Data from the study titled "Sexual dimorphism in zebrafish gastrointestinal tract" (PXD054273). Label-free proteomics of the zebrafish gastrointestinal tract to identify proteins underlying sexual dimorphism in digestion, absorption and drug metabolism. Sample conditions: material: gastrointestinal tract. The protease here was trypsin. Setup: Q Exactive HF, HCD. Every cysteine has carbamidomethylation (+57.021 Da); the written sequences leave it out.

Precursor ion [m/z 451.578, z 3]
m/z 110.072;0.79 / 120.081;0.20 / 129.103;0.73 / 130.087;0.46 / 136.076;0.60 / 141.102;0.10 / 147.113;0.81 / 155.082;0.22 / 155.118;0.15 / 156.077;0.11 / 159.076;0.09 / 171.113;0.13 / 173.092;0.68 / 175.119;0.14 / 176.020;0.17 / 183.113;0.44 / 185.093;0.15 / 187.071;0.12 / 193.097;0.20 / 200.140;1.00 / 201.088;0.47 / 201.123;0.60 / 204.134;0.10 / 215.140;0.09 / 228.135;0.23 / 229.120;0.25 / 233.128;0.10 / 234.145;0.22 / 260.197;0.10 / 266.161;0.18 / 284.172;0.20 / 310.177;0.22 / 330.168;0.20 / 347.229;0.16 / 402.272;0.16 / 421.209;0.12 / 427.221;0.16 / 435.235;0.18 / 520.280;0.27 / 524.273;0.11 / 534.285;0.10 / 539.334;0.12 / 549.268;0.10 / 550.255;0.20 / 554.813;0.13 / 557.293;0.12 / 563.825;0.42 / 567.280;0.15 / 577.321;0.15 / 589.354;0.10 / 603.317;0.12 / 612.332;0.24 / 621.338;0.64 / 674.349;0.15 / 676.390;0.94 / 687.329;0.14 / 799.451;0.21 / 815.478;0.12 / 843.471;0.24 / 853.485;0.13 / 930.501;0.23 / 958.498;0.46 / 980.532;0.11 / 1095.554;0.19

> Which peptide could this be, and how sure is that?
AELGENSLHAAIK, 0.99

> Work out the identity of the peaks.
110.072 immonium H, 129.103 y1-18, 130.087 y1-17, 147.113 y1, 173.092 a2, 201.088 b2, 260.197 y2, 402.272 y4, 520.280 y10^2, 539.334 y5, 853.485 y8

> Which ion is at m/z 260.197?
Peak m/z 260.197 -> y2: the last 2 residues (IK), charge 1+.

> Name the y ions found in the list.
y1, y2, y4, y5, y8 and y10.